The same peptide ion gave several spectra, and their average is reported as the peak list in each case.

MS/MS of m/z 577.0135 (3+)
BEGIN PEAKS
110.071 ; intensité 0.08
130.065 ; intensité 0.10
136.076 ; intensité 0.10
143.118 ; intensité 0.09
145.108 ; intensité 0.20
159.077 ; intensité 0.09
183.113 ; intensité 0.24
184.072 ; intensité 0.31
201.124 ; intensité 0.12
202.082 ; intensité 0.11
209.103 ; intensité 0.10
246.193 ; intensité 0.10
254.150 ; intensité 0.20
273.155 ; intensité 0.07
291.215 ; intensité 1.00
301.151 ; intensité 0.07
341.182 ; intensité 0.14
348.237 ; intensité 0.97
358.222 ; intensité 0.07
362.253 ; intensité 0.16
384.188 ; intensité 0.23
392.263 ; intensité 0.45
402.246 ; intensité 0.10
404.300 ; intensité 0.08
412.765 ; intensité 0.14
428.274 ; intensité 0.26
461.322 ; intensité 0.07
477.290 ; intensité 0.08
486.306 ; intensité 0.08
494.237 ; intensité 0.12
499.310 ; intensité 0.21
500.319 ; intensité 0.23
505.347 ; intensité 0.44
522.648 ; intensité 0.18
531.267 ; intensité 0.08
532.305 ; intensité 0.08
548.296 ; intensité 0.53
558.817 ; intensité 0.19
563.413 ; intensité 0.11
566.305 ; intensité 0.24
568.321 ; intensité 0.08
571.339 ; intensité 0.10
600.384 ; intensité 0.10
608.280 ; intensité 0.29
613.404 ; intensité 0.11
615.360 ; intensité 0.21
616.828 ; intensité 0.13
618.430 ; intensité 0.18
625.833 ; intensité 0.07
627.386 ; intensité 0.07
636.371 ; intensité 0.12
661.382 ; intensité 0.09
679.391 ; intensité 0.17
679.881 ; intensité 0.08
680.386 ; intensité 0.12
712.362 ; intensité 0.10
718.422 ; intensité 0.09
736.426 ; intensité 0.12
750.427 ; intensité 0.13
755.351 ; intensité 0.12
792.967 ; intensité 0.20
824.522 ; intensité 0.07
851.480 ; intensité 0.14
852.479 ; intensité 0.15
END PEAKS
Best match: [+144.1021]-LLELYENFK[+144.1021]K[+144.1021], confident
Modifications: an iTRAQ 4-plex tag on the N-terminus, an iTRAQ 4-plex tag on K9 and an iTRAQ 4-plex tag on K10; Molecular formula: C74[13C]9H133N16[15N]3O20; Calculated monoisotopic mass: 1728.0187 Da; Intensity explained: 25%; Bond coverage: 8 of 9
Labelled peaks: y1 291.215 | b3 500.319 | y7^2 615.360 | intact tag 145.108 | y6^2 558.817 | y4^2 412.765 | y8^2 13C 680.386 | y9^2 736.426 | b4 613.404 | y2 563.413 | imm(Y) 136.076 | p-17^3 571.339 | y5^2 477.290 | y8^2 679.881 | y4 824.522

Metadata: Species of origin: Plasmodium falciparum. The technique used to fragment the peptides was HCD.